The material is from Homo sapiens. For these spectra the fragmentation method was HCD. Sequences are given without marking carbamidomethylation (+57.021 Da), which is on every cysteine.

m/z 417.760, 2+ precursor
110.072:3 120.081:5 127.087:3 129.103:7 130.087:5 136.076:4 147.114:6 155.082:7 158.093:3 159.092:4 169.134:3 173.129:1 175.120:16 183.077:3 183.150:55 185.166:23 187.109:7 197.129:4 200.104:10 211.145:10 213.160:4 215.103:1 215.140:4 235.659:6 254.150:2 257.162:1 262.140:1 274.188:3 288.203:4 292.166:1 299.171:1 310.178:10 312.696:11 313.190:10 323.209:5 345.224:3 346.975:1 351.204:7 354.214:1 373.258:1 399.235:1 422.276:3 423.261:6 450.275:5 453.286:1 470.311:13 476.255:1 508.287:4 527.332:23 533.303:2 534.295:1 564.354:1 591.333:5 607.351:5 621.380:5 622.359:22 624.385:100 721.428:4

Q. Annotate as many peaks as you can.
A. 624.385 y6; 183.150 a2; 527.332 y5; 175.120 y1; 470.311 y4; 312.696 y6^2; 211.145 b2; 155.082 PG internal; 351.204 PGPV internal; 235.659 y4^2; 450.275 PGPVV internal; 197.129 PV internal; 158.093 y1-NH3; 127.087 PG-CO internal; 169.134 PV-CO internal; 274.188 y2; 254.150 GPV internal; 373.258 y3; 453.286 y4-NH3; 257.162 y2-NH3

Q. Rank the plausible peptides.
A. PLPGPVVR (prob. 0.90)

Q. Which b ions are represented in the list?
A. b2.